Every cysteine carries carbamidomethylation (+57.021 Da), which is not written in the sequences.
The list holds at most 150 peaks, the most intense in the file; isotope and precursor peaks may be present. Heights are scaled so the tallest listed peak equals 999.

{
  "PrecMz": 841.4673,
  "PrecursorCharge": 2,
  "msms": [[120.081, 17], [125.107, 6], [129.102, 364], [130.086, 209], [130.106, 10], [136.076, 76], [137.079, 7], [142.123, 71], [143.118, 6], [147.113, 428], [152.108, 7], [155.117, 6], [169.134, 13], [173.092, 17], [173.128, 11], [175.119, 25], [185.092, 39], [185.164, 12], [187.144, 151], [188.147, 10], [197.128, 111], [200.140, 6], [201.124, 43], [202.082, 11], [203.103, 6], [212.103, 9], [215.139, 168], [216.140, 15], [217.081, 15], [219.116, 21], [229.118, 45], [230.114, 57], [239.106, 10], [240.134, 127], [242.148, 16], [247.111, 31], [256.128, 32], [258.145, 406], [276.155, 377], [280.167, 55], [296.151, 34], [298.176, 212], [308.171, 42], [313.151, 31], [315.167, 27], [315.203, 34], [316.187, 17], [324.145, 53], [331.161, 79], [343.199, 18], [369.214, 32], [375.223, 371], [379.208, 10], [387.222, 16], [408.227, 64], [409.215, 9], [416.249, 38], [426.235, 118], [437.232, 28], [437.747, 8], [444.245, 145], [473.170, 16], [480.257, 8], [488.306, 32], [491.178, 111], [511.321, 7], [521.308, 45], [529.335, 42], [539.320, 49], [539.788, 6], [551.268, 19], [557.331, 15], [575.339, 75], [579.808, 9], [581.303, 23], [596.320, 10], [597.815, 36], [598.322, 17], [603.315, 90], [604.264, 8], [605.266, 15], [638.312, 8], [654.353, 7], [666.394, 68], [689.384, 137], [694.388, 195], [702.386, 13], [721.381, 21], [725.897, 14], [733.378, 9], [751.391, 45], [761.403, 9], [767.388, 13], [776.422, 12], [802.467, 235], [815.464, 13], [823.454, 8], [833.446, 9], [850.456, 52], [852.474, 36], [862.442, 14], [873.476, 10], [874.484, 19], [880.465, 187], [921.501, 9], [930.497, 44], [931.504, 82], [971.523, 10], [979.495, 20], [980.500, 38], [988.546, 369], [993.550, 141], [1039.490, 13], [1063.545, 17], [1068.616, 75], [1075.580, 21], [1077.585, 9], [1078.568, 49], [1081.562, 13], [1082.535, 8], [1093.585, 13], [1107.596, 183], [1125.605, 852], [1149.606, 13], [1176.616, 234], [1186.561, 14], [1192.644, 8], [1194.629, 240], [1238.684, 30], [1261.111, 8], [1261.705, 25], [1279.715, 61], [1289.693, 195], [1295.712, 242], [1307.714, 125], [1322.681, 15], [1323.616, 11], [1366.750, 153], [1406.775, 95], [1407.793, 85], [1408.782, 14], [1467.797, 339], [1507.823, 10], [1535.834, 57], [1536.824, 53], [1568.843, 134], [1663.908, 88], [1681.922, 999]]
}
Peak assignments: 129.102 y1-H2O, 130.086 y1-NH3, 130.106 y1-H2O iso1, 147.113 y1, 173.092 int TA, 173.128 int SI-CO, 185.092 int TT-H2O, 187.144 a2, 188.147 a2 iso1, 197.128 b2-H2O, 201.124 int SI, 202.082 int NS, 203.103 int TT, 212.103 int TAG-H2O, 215.139 b2, 216.140 b2 iso1, 229.118 int VE, 230.114 int TAG, 242.148 int AGI, 258.145 y2-H2O, 276.155 y2, 296.151 int HW-CO, 298.176 b3-H2O, 308.171 int GIH, 315.167 int LNS, 316.187 b3, 324.145 int HW, 331.161 int TTAG, 343.199 int TAGI, 369.214 b4-H2O, 375.223 y3, 379.208 int AGIH, 387.222 b4, 416.249 a5, 426.235 b5-H2O, 437.232 int IHW, 444.245 b5, 488.306 y4, 529.335 a6, 539.320 b6-H2O, 557.331 b6, 575.339 y5, 597.815 b11++, 598.322 b11++ iso1, 654.353 b12++, 666.394 a7, 689.384 y6, 694.388 b7, 802.467 y7, 852.474 a8, 880.465 b8, 971.523 y8-NH3, 988.546 y8, 993.550 b9, 1107.596 b10, 1125.605 y9, 1176.616 b11-H2O, 1194.629 b11, 1238.684 y10, 1279.715 a12, 1289.693 b12-H2O, 1295.712 y11, 1307.714 b12, 1366.750 y12, 1406.775 b13, 1467.797 y13, 1507.823 a14, 1535.834 b14, 1568.843 y14, 1681.922 parent
Proposed peptide: ITTAGIHWLNSIVEK (prob. 0.99)
Theoretical neutral mass: 1680.9199 Da
Share of listed intensity explained: 82%
Cleavages seen: 14 of 14
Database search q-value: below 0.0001
Protein match: Uncharacterized protein (NVIE_013300, A0A060HQW8)
Position in protein: 151-165
Organism: Nitrososphaera viennensis

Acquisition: The sample derives from Nitrososphaera viennensis EN76. Conditions of this sample: strain: EN76; material: cells; treatment: copper limitation (TETA chelator); time: 13 days; extract: TRIzol protein extract. Peptides were produced with trypsin as the protease. The spectra were recorded on Q Exactive Plus. These are deconvoluted peaks, so an ion of higher charge, the precursor included, can appear at its 1+ m/z.